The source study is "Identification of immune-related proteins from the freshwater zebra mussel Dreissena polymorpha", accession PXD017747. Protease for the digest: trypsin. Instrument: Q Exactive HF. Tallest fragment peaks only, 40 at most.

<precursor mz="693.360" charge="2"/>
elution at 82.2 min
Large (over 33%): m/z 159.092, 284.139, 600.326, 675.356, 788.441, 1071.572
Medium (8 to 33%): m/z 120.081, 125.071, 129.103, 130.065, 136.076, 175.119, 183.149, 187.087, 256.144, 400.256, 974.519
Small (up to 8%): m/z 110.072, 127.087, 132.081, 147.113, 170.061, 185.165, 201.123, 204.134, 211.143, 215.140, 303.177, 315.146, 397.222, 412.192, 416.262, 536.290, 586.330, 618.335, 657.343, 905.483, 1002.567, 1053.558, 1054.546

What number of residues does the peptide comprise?
The peptide has 12 residues.

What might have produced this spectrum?
1. GAWPWIGW[+15.9949]IGAR - 0.90

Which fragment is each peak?
Imm-W	159.092
y1	175.119
internal WP-CO	256.144
internal WP	284.139
y3	303.177
b3	315.146
internal PWI	397.222
y4	416.262
y9^2	536.290
y5	618.335
y6	675.356
y7	788.441
y8	974.519
y9-NH3	1054.546
y9	1071.572